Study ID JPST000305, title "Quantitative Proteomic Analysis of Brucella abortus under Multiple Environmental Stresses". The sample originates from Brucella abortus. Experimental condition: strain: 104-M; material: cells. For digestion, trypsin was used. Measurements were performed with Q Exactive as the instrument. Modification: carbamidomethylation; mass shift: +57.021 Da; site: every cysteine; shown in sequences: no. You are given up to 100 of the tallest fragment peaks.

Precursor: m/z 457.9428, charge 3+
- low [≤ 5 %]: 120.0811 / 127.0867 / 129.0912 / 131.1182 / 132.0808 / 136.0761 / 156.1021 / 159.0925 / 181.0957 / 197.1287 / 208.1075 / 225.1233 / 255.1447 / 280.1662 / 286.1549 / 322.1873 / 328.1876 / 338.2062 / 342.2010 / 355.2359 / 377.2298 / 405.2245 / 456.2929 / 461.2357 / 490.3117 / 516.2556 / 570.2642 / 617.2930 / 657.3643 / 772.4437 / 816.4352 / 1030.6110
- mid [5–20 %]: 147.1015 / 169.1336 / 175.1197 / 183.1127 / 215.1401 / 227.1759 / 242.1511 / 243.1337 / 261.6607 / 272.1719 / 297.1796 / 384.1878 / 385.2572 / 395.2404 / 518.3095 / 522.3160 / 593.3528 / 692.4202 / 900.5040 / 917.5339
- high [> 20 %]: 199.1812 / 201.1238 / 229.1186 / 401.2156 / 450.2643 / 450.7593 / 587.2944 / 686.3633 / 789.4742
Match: VELIQPVAHLPR, 99%
Modified residues: none
Precursor error: +2.3 ppm
Intensity explained: 72%
Bonds covered: 10 of 11
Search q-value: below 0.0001
Observed mass: 1370.807 Da
Stretches of unproven order: V1-E2
Interpreted peaks:
169.1336 → internal-PV-CO
175.1197 → y1
197.1287 → internal-PV
199.1812 → internal-LI-CO
201.1238 → a2
215.1401 → internal-EL-CO
225.1233 → internal-EL-H2O
227.1759 → internal-LI
229.1186 → b2
242.1511 → internal-IQ
243.1337 → internal-EL
255.1447 → y2-NH3
261.6607 → y4++
272.1719 → y2
297.1796 → y5++
322.1873 → internal-AHL
342.2010 → b3
355.2359 → internal-LIQ
385.2572 → y3
395.2404 → y7++
405.2245 → internal-PVAH
450.7593 → y8-NH3++
518.3095 → internal-PVAHL
522.3160 → y4
593.3528 → y5
692.4202 → y6
772.4437 → y7-NH3
789.4742 → y7
900.5040 → y8-NH3
917.5339 → y8
1030.6110 → y9
Likely also present: DLVWPER/2 at m/z 457.74, with b3 328.1876, y3 401.2156, y4 587.2944, y5 686.3633